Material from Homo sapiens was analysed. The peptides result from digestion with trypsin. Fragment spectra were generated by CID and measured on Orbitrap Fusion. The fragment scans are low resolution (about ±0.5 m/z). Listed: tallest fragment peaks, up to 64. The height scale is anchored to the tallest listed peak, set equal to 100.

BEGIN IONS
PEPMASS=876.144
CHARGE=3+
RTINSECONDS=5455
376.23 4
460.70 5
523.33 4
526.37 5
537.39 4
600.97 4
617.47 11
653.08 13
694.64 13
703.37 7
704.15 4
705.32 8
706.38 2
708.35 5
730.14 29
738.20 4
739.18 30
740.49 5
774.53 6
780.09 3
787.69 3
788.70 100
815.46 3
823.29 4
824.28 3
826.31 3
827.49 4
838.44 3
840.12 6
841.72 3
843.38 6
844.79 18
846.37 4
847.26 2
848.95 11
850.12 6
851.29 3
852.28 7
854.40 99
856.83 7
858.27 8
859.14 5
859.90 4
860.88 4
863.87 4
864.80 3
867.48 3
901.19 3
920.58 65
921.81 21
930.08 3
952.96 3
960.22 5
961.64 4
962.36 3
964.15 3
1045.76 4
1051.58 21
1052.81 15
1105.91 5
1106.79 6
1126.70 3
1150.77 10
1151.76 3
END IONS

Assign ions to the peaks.
* 376.23 = y1
* 523.33 = y2
* 537.39 = b3
* 617.47 = b9^2
* 653.08 = b10^2 or y10-H2O^2
* 694.64 = b11-H2O^2
* 705.32 = b5
* 706.38 = b5 13C
* 708.35 = y4
* 730.14 = b12-H2O^2
* 739.18 = b12^2
* 788.70 = b13^2
* 854.40 = b14^2
* 920.58 = y6
* 960.22 = b16^2
* 961.64 = y15^2
* 1051.58 = y7
* 1150.77 = y8
* 1151.76 = y8 13C

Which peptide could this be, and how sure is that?
(tmt)-IGHPAPNFK(ac)ATAVMPDGQFK(tmt), 0.99

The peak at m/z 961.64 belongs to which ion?
m/z 961.64 represents y15^2, namely the last 15 residues (PNFKATAVMPDGQFK), charge 2+.

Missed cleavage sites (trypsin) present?
Missed cleavages: none.

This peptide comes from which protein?
Peroxiredoxin-1 (PRDX1, Q06830), residues 8 to 27.

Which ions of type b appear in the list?
b3, b5, b9, b12, b13, b14 and b16.